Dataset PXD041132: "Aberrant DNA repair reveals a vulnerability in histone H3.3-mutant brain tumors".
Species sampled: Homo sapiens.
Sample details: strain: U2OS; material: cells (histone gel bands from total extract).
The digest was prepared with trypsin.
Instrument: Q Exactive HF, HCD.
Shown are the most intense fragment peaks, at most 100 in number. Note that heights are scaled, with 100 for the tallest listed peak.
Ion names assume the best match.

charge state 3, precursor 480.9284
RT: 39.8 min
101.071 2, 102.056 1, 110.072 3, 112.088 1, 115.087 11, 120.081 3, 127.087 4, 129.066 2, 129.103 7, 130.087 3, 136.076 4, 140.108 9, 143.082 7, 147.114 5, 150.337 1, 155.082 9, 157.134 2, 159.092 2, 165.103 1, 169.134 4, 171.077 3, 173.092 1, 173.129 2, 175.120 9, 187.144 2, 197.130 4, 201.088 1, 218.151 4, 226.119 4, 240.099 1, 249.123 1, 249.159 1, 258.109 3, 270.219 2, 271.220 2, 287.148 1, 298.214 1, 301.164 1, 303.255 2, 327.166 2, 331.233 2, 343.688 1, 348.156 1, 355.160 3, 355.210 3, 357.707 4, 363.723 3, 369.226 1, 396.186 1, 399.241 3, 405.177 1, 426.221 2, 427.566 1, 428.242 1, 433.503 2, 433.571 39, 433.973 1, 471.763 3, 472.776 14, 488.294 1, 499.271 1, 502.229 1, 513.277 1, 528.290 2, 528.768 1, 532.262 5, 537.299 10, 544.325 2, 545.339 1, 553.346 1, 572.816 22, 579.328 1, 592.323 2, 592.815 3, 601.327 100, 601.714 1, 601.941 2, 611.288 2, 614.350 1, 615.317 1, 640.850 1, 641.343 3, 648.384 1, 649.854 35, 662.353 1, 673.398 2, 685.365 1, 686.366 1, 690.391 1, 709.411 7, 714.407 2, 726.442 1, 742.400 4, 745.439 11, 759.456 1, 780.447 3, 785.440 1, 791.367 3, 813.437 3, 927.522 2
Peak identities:
ion	m/z
y1 +R	175.12
y5	726.44
y5++	363.72
y6++ +A	399.24
y7++ +F	472.78
y8++ +E	537.30
y9++ +A	572.82
y10++ +G	601.33
y11++ +P	649.85
y11+++	433.57
b2 +AA	143.08
y5-NH3	709.41
y5-NH3++	355.21
y6-NH3	780.45
y7-NH3	927.52
y8-H2O++	528.29
y10-H2O++	592.32
y10-NH3++	592.82
y11-H2O++	640.85
y11-NH3++	641.34
a2	115.09
GA-CO internal	101.07
PG-CO internal	127.09
GA internal	129.07
PG internal	155.08
AE-CO internal	173.09
AE internal	201.09
APG internal	226.12
GAE-H2O internal	240.10
GAE internal	258.11
AEF internal	348.16
PGAE internal	355.16
GAEF internal	405.18
PGAEF internal	502.23
Imm-E	102.06
Imm-R-NH3	112.09
Imm-F	120.08
Putative peptide: AAPGAEFAPNK[+56.0262]RR (85%)
Share of listed intensity explained: 69%
Backbone bonds with an ion: 8 of 12
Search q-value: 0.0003
Taxon: Homo sapiens
Observed mass: 1439.763 Da
Order taken from the database: P9-R12